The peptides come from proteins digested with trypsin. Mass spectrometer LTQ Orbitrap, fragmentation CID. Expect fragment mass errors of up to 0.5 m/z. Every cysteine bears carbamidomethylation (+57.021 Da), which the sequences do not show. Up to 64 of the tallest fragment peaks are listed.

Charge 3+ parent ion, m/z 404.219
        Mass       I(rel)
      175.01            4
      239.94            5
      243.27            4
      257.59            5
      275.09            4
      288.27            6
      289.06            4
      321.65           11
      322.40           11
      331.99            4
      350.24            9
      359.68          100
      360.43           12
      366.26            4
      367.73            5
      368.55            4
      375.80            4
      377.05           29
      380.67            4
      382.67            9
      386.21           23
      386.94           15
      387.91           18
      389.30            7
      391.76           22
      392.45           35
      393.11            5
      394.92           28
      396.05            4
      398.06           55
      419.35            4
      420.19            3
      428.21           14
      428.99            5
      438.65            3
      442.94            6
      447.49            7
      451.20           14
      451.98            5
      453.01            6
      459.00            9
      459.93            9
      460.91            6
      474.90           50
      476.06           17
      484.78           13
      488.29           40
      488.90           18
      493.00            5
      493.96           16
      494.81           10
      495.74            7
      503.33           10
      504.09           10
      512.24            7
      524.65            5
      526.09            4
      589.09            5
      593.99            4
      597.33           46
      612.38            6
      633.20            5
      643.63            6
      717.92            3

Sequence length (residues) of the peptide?
Number of residues: 10.

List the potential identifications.
QNLHPM(+15.99)SVLR (probable, 90%)

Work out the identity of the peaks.
ion	m/z
y6(2+)	359.68
y7(2+)	428.21
y8(2+)	484.78
y2	288.27
y1	175.01